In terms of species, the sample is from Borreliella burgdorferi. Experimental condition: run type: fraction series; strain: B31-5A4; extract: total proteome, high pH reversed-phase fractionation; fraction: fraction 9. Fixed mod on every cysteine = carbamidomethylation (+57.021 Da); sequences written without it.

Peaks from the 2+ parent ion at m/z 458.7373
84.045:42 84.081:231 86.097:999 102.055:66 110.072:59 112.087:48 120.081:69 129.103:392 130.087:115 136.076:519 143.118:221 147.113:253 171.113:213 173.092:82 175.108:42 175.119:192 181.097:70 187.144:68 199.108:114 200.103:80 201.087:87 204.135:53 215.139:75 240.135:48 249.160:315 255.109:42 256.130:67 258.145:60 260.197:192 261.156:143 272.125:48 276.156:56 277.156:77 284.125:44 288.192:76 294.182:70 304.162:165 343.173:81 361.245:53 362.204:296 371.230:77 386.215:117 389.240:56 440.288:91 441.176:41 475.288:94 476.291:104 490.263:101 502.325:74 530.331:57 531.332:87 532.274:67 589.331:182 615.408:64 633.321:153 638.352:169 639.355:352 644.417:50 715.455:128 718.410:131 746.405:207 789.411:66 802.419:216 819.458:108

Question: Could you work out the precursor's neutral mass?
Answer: First m/z − 1.00728, then × 2: 915.460 Da.

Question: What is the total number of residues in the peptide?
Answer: Residue count: 8.

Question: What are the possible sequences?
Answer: (+42.01)-QLGDVTNK (fairly confident)

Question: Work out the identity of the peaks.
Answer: imm L/I 86.097; y1-H2O 129.103; y3 362.204; y1 147.113; imm K-NH3 84.081; y7 746.405; y6 633.321; y2 261.156; y1-NH3 130.087; internal GDV 272.125; imm Q-NH3 84.045